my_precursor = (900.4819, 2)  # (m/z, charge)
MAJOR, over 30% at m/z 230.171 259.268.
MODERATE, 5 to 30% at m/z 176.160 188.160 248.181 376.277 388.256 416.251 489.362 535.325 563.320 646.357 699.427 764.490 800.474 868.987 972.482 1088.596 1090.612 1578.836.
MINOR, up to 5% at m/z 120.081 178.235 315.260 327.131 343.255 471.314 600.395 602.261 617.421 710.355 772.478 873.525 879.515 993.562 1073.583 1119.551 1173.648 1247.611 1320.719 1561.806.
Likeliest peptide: (+229.16)-WFM(+15.99)PNDFQLK(+229.16) (confident)
Precursor error: +0.6 ppm
Explained intensity: 55%
Cleavages seen: 9 of 9
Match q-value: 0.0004
Source protein: Uncharacterized protein YndB (yndB, O31806)
Residues: 38-47
Protein's organism: Bacillus subtilis
Residues the ladder does not order: none
Peak annotations: [(376.277, "y1"), (489.362, "y2"), (617.421, "y3"), (764.490, "y4"), (879.515, "y5"), (993.562, "y6"), (1090.612, "y7"), (416.251, "b1"), (563.320, "b2"), (710.355, "b3"), (600.395, "y3-NH3"), (1073.583, "y7-NH3"), (1173.648, "y8-CH4SO"), (1320.719, "y9-CH4SO"), (646.357, "b3-CH4SO"), (972.482, "b6-CH4SO"), (1119.551, "b7-CH4SO"), (1247.611, "b8-CH4SO"), (388.256, "a1"), (535.325, "a2"), (327.131, "int. PND"), (602.261, "int. PNDFQ"), (120.081, "imm F"), (230.171, "tag ion")]

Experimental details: This one is from Bacillus subtilis PY79. The proteins underwent trypsin digestion. Acquired on Orbitrap Fusion.